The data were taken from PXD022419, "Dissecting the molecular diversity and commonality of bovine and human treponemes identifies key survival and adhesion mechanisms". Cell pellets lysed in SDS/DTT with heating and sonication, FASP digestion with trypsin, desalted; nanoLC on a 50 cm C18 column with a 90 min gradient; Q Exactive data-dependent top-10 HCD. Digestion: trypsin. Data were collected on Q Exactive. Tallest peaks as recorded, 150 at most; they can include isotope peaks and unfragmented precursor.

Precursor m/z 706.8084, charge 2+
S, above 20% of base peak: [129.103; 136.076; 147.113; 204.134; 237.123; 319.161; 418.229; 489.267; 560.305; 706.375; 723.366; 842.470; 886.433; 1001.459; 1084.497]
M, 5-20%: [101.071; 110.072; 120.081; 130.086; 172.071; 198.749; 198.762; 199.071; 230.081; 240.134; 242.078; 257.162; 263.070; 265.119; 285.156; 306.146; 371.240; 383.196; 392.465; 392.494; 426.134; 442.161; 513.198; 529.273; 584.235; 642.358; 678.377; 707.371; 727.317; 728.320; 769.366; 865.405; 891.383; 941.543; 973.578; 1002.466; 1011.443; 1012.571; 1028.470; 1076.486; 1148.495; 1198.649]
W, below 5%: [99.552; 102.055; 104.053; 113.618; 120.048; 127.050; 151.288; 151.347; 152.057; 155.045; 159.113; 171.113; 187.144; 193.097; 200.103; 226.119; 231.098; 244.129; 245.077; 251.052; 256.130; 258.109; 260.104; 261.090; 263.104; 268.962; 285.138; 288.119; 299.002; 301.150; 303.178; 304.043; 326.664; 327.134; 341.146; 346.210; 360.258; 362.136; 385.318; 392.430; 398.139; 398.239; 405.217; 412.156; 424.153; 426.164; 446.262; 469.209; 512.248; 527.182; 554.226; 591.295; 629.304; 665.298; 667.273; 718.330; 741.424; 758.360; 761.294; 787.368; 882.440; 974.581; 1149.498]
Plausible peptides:
* TYM(ox)DYYAAVDGK (very strong)
PTMs: oxidation on M3; Formula: C63H89N13O22S; Monoisotopic mass: 1411.5966 Da; Mass error: +4.0 ppm; Explained intensity: 53%; Backbone bonds with an ion: 10 of 11; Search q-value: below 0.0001; Protein match: TldD/PmbA family protein (FUT82_12645, A0A0B7GX77)
Assignments: 104.053 -> M immonium, 129.103 -> y1-18, 130.086 -> y1-17, 136.076 -> Y immonium, 147.113 -> y1, 171.113 -> int(AV), 204.134 -> y2, 237.123 -> a2, 263.070 -> int(M(ox)D), 265.119 -> b2, 301.150 -> y3-18, 306.146 -> int(YAA), 319.161 -> y3, 327.134 -> int(YY), 405.217 -> int(YAAV), 412.156 -> b3, 418.229 -> y4, 426.134 -> int(YM(ox)D), 442.161 -> int(DYY), 469.209 -> int(YYAA), 489.267 -> y5, 513.198 -> int(DYYA), 527.182 -> b4, 560.305 -> y6, 723.366 -> y7, 886.433 -> y8, 1001.459 -> y9, 1002.466 -> y9 isotope, 1084.497 -> y10-64, 1148.495 -> y10, 1149.498 -> y10 isotope
Probably co-isolated: LTGEAVTVLPEQR, charge 2, m/z 706.89; its peaks: 303.178 -> y2, 529.273 -> y4, 642.358 -> y5, 741.424 -> y6, 842.470 -> y7, 941.543 -> y8, 1198.649 -> y11